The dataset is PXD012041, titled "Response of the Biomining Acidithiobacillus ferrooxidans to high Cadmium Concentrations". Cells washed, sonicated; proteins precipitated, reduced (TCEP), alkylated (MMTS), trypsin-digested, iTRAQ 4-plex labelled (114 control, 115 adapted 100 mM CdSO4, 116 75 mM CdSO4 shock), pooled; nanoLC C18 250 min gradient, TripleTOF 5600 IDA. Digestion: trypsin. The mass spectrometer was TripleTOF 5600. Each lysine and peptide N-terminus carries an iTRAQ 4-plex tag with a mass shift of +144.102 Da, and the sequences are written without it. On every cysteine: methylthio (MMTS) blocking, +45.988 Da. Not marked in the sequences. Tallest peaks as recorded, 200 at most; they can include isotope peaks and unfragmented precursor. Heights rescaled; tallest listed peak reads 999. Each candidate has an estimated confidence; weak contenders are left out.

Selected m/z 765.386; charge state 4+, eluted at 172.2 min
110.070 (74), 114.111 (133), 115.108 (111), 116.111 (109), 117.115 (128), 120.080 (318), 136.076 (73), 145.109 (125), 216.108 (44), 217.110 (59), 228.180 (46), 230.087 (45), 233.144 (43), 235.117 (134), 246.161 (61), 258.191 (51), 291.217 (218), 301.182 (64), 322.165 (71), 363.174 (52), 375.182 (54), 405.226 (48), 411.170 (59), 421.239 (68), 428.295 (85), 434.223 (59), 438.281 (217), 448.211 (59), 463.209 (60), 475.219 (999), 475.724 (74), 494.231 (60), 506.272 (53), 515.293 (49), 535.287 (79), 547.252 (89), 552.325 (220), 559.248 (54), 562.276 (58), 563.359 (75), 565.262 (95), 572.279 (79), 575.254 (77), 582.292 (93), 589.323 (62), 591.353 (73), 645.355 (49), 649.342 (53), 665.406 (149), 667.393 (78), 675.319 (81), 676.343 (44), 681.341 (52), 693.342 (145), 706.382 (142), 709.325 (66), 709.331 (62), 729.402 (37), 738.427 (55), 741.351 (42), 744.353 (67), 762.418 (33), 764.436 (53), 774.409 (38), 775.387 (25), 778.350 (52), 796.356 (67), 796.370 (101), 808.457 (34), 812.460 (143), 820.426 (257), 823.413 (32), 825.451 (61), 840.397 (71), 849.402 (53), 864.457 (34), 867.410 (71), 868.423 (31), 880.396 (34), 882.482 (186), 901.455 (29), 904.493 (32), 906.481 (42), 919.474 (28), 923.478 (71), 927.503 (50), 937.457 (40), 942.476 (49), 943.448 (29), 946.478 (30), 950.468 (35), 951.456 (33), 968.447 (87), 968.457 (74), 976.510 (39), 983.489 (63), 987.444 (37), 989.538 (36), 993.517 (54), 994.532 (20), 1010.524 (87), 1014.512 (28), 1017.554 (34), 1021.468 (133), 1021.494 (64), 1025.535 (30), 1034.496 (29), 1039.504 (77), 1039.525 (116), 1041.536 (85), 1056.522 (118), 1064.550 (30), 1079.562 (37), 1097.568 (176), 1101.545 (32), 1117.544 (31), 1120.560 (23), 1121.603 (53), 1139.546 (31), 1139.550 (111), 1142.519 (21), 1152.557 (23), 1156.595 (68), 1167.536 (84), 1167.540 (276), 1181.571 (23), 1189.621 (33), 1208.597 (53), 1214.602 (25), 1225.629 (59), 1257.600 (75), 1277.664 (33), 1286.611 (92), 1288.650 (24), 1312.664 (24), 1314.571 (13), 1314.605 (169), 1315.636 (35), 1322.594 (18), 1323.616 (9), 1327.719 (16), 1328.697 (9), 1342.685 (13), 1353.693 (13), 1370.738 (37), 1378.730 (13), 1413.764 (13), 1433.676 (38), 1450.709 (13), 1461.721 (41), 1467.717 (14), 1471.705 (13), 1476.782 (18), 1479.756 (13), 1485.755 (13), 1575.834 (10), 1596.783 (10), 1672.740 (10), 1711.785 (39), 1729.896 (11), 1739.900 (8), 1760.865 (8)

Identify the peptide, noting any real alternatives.
TNDPHSATAQFFINLTDNDFLNFK (confident)

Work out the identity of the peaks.
291.217: y1 +K, 438.281: y2 +F, 552.325: y3 +N, 665.406: y4 +L, 927.503: y6 +DF, 1041.536: y7 +N, 1156.595: y8 +D, 1257.600: y9 +T, 946.478: y14++, 1010.524: y15++ +Q, 246.161: b1 +T, 475.219: b3 +ND, 572.279: b4 +P, 709.331: b5 +H, 796.370: b6 +S, 867.410: b7 +A, 968.457: b8 +T, 1039.504: b9 +A, 1167.540: b10 +Q, 1314.605: b11 +F, 901.455: b15++, 1139.550: y8-NH3, 1353.693: y10-NH3, 1467.717: y11-NH3, 864.457: y13-NH3++, 778.350: b6-H2O, 849.402: b7-H2O, 1021.494: b9-H2O, 943.448: b16-NH3++, 681.341: a5, 235.117: internal PH, 494.231: internal PHSAT, 110.070: Imm-H, 120.080: Imm-F, 145.109: cleaved tag, 114.111: tag reporter, 115.108: tag reporter, 116.111: tag reporter, 117.115: tag reporter

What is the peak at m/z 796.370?
The ion b6 accounts for m/z 796.370: the first 6 residues (TNDPHS), charge 1+.

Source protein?
Peptidyl-prolyl cis-trans isomerase (DN052_15835, A0A2W1K048), residues 92 to 115; the same sequence is also encoded elsewhere (other genes: 1).

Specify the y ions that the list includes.
y1, y2, y3, y4, y6, y7, y8, y9, y14 and y15.